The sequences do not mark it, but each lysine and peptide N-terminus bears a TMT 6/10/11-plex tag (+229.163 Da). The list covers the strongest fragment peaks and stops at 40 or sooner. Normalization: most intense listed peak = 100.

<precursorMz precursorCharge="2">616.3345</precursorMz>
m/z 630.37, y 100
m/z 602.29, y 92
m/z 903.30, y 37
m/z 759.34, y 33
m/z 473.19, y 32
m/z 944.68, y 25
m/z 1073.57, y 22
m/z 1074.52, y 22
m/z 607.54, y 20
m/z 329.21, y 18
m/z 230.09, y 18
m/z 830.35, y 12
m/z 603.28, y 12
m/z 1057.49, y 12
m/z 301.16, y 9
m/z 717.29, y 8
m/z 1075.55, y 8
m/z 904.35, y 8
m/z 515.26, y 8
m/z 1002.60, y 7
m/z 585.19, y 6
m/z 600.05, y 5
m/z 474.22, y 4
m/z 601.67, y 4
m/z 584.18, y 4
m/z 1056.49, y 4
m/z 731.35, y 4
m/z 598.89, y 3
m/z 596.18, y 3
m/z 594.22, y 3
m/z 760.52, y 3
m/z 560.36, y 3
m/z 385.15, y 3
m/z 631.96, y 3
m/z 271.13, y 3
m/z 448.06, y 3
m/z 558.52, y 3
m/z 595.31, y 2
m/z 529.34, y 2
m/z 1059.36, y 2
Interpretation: VWDEANLR, 99%
Intensity explained: 75%; Species: Homo sapiens; Neutral mass: 1230.654 Da; Residues whose order the peaks leave open: N6-L7
Labelled peaks: y(4) at 473.19; y(5) at 602.29; y(6) at 717.29; y(7) at 903.30; b(1) at 329.21; b(2) at 515.26; b(3) at 630.37; b(4) at 759.34; b(5) at 830.35; b(7) at 1057.49; y(2)-NH3 at 271.13; y(3)-NH3 at 385.15; y(5)-H2O at 584.18; y(5)-NH3 at 585.19; a(1) at 301.16; a(4) at 731.35; p-H2O 2+ at 607.54; y(4) 13C at 474.22; y(5) 13C at 603.28; b(4) 13C at 760.52; y(7) 13C at 904.35

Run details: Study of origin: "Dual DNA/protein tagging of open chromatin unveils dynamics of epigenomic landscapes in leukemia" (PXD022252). organism=Homo sapiens. The sample: material: nuclear lysate; extract: streptavidin enrichment of biotin-tagged chromatin proteins. The digesting enzyme was trypsin. Acquisition: CID on LTQ Orbitrap. Low-resolution MS/MS; allow 0.5 m/z on fragment masses.